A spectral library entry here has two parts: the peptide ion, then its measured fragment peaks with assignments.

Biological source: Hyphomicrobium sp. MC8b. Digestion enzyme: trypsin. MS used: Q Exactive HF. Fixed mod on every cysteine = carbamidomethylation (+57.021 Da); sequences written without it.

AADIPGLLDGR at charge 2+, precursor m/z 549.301
84.08	1	?
86.10	33	imm(L/I)
110.07	1	?
112.09	1	imm(R-NH3)
115.09	16	a2
116.07	1	?
120.08	2	?
129.10	1	?
143.08	38	b2
147.11	1	?
155.08	9	PG internal
158.09	2	y1-NH3
169.10	1	?
172.11	1	?
175.12	7	y1
186.12	7	?
187.07	2	AD internal
201.12	25	DI-CO internal
215.11	2	y2-NH3
229.12	1	DI internal
232.14	50	y2
258.11	85	b3
268.17	11	IPG internal
325.19	2	?
330.14	2	y3-NH3
343.20	10	?
347.17	4	y3
353.25	2	?
355.16	2	?
364.21	8	y7++
381.25	2	IPGL internal
460.25	5	y4
496.28	6	PGLLD internal
573.33	5	y5
630.36	13	y6
667.37	2	?
709.39	1	?
710.38	6	y7-NH3
727.41	100	y7
840.50	2	y8
955.52	3	y9
Confidence: very high, 99%

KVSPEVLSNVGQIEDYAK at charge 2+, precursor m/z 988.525
136.08	13	imm(Y)
147.11	17	y1
171.11	22	?
175.12	19	?
183.15	17	?
218.15	23	y2
227.10	40	PE internal
314.14	55	SPE internal
315.20	21	b3
326.17	25	PEV internal
381.21	49	y3
413.20	51	VSPE internal
439.26	13	PEVL internal
496.24	22	y4
526.29	18	PEVLS internal
625.28	24	y5
640.37	14	b6
738.36	21	y6
753.45	23	b7
923.45	100	y8
1022.51	22	y9
1053.59	20	b10
1136.55	53	y10
1223.58	84	y11
1238.67	20	b12
1336.66	72	y12
1435.74	37	y13
1661.84	48	y15
1748.87	20	y16
Confidence: very high, 99%

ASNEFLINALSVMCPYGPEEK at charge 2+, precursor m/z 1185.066
175.12	10	?
201.09	4	?
202.08	4	SN internal
216.10	3	NE-CO internal
221.13	3	?
227.10	4	PE internal
244.09	17	NE internal
249.12	3	?
258.14	6	y2-H2O
261.16	4	FL internal
273.12	3	b3
276.16	11	y2
284.12	3	GPE internal
299.17	4	INA internal
305.14	4	?
318.15	3	SVM internal
331.13	9	SNE internal
356.15	4	PEE internal
372.19	3	?
373.15	6	NEF-H2O internal
384.15	3	b4-H2O
387.19	3	y3-H2O
391.16	16	NEF internal
402.16	15	b4
412.25	3	LINA internal
413.17	4	GPEE internal
415.16	3	?
433.17	3	?
443.16	6	?
460.18	4	?
461.17	7	?
470.22	4	?
478.19	10	?
498.23	3	?
502.25	31	y4
504.21	10	?
514.19	3	?
531.22	3	b5-H2O
532.20	8	b5-NH3
541.26	4	y5-H2O
544.24	7	PYGPE internal
549.23	13	b5
556.23	3	?
559.27	56	y5
573.27	7	?
574.26	3	?
591.28	7	?
599.28	4	?
617.29	14	?
627.28	6	?
644.30	8	b6-H2O
645.29	15	b6-NH3
662.31	14	b6
673.28	12	?
691.30	3	?
712.37	3	?
722.33	9	y6
730.38	3	?
751.33	4	?
758.36	4	b7-NH3
775.39	6	b7
801.38	9	y7-H2O
813.37	3	?
819.39	100	y7
828.49	6	?
833.32	3	?
855.41	3	?
871.43	4	b8-H2O
889.42	4	?
926.42	3	?
943.45	8	b9-NH3
958.51	4	?
960.48	14	b9
961.45	9	?
962.40	10	y8-NH3
979.42	34	y8
981.45	3	?
1003.48	4	?
1058.58	7	?
1110.46	36	y9
1158.62	3	?
1209.52	17	y10
1221.65	12	?
1222.63	9	?
1296.56	44	y11
1363.59	3	?
1364.59	8	?
1377.73	8	?
1409.64	24	y12
1480.65	13	?
1481.68	9	?
1491.76	10	?
1516.78	4	?
1577.71	3	y14-NH3
1594.73	31	y14
1605.80	6	?
1606.79	7	?
1707.83	17	y15
1708.81	13	?
1820.90	4	y16
Confidence: very high, 99%

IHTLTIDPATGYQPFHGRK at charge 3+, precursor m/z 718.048
166.06	44	?
169.10	12	PA internal
175.12	21	?
178.13	12	?
185.09	3	?
187.14	35	TL-CO internal
193.10	11	?
195.09	6	HG internal
213.20	4	?
213.22	13	?
215.14	22	TL internal
223.16	14	a2
230.11	6	ATG internal
232.14	6	?
234.12	32	?
239.11	21	HT internal
251.15	100	b2
252.13	4	PAT-H2O internal
270.14	5	PAT internal
290.16	4	?
298.18	15	TLT-H2O internal
308.17	3	?
316.18	5	TLT internal
330.17	14	TID internal
332.19	4	?
334.19	13	b3-H2O
352.20	22	b3
360.23	19	y3
427.24	3	?
447.27	3	b4-H2O
450.20	4	TGYQ internal
462.23	4	?
480.27	4	y4-NH3
497.29	17	y4
548.32	15	b5-H2O
595.80	4	y10++
607.31	6	?
613.32	27	?
618.29	4	?
661.41	4	b6-H2O
663.34	5	?
679.85	22	y12++
680.35	15	y18+++
720.41	4	?
723.40	4	?
724.38	16	y6-NH3
741.41	99	y6
776.42	14	b7-H2O
794.43	19	b7
852.46	5	y7-NH3
869.47	14	y7
914.44	4	?
1032.53	13	y8
1062.51	4	?
1064.28	4	?
1072.54	5	y9-NH3
1083.52	4	?
1089.55	32	y9
1103.59	4	?
1154.55	4	?
1190.60	19	y10
1192.63	4	?
1207.64	4	?
1230.59	15	?
1232.55	4	?
1261.63	5	y11
1341.66	4	y12-NH3
1358.69	41	y12
1474.69	5	?
Confidence: very high, 99%

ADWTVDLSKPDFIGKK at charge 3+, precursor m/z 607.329
129.07	3	?
129.10	89	y1-H2O
130.06	29	?
130.09	13	y1-NH3
132.08	15	?
136.06	3	?
136.08	32	?
141.07	31	?
141.10	4	?
147.11	12	y1
157.13	9	?
158.09	4	?
159.08	17	a2
159.09	100	imm(W)
169.10	3	?
170.06	11	?
171.11	4	?
173.13	28	?
175.12	37	?
183.15	15	?
185.13	3	?
186.12	26	?
187.07	16	b2
187.09	8	?
187.11	4	?
197.13	3	?
197.16	3	?
198.12	3	?
201.12	31	?
202.09	12	?
211.14	3	?
212.24	5	?
212.26	10	?
213.09	8	?
215.10	3	?
216.13	17	?
219.11	4	?
225.04	4	?
229.12	4	?
230.08	3	?
239.09	5	?
246.12	21	?
247.11	14	?
260.14	3	?
264.13	11	?
270.12	3	?
271.11	4	?
271.18	5	?
274.12	11	?
275.21	3	y2
287.10	3	?
288.13	4	?
288.20	4	?
299.21	3	IGK internal
316.15	20	TVD internal
327.13	3	?
332.23	13	y3
360.16	22	PDF internal
369.19	3	?
403.16	3	?
405.21	4	?
445.31	3	y4
473.24	3	PDFI internal
474.25	3	?
500.77	4	?
506.25	4	?
540.77	4	?
592.38	14	y5
619.32	40	?
621.32	10	?
624.35	11	y11++
658.35	10	PDFIGK internal
672.38	4	?
673.88	3	y12++
676.37	4	?
688.36	4	?
707.40	3	y6
708.35	5	?
715.39	9	y13-H2O++
718.39	4	?
724.40	4	y13++
726.37	3	?
743.39	5	?
770.49	3	?
786.45	4	y7-H2O
804.46	60	y7
873.47	3	?
893.47	3	?
932.56	5	y8
965.50	4	?
984.55	3	?
986.46	4	?
987.47	4	?
1019.60	15	y9
1020.58	10	?
1031.50	4	?
1080.53	4	?
1101.54	5	?
1132.66	4	y10
1247.69	11	y11
Confidence: high, 90%

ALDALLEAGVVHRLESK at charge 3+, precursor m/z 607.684
129.10	93	y1-H2O
136.08	50	?
147.11	11	y1
157.13	100	a2
158.09	8	?
159.08	11	?
169.13	6	?
173.13	22	?
175.12	34	?
185.13	37	b2
187.07	32	?
191.12	7	?
197.13	22	?
199.18	12	?
200.14	21	?
201.09	21	?
201.12	10	?
203.07	7	?
213.09	7	?
215.14	50	?
216.13	22	y2-H2O
219.11	7	?
226.15	34	?
227.18	7	?
228.13	8	AGV internal
229.12	10	?
231.10	7	?
234.15	21	y2
243.13	37	?
255.13	7	?
277.12	11	?
282.18	6	?
298.14	8	?
300.16	71	b3
314.17	9	LEA internal
316.11	10	?
316.15	7	?
329.22	6	?
331.20	33	?
338.21	12	LLE-H2O internal
348.15	25	?
356.22	6	LLE internal
371.19	22	b4
459.29	8	?
503.29	10	?
507.29	10	?
516.32	10	?
546.32	8	?
548.31	7	y10++
632.37	7	y5
645.36	21	?
659.41	21	?
689.36	42	?
720.39	20	?
769.42	27	y6
792.43	9	?
819.44	7	?
845.51	26	?
859.46	28	?
860.47	12	?
868.50	23	y7
958.60	8	?
967.56	8	y8
972.54	21	?
1024.59	36	y9
1087.62	22	?
1095.63	47	y10
1096.61	11	?
1121.63	8	?
1122.64	10	?
1158.67	7	?
1224.66	33	y11
Confidence: high, 90%